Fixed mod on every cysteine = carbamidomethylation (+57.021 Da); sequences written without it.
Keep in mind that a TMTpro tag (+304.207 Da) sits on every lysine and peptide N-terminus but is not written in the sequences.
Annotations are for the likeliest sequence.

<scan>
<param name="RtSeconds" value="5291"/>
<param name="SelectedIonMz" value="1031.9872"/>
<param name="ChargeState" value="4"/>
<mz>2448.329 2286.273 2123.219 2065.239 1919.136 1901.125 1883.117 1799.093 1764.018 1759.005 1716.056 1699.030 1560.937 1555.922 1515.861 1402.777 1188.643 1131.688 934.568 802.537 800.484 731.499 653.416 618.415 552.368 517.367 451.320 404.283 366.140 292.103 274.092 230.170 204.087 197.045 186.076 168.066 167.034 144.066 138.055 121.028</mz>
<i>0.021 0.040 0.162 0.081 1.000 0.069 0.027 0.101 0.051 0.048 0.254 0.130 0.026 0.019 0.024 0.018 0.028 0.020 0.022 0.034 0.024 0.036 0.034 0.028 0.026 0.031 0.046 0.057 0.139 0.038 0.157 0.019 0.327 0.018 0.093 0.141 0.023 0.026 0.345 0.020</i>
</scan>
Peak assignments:
- y1 +K, 451.320
- y2 +T, 552.368
- y3 +T, 653.416
- y4 +F, 800.484
- b1 +V, 404.283
- b2 +L, 517.367
- b3 +T, 618.415
- b4 +L, 731.499
- b5 +A, 802.537
- HexNAc fragment oxonium, 138.055
- HexNAc fragment oxonium, 144.066
- HexNAc-2H2O oxonium, 168.066
- HexNAc-H2O oxonium, 186.076
- HexNAc oxonium, 204.087
- NeuAc-H2O oxonium, 274.092
- NeuAc oxonium, 292.103
- HexHexNAc oxonium, 366.140
- Y0, 1716.056
- Y1, 1919.136
Rank 1: VLTLANFTTK with an N-glycan of about 2409 Da, composition not settled (0.90)
Measured neutral mass: 4123.920 Da

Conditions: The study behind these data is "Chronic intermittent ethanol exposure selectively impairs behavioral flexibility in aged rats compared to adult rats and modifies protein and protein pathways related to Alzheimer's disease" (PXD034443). The sample comes from Rattus norvegicus. The proteins had been digested by trypsin. The mass spectrometer used for acquisition was Q Exactive HF.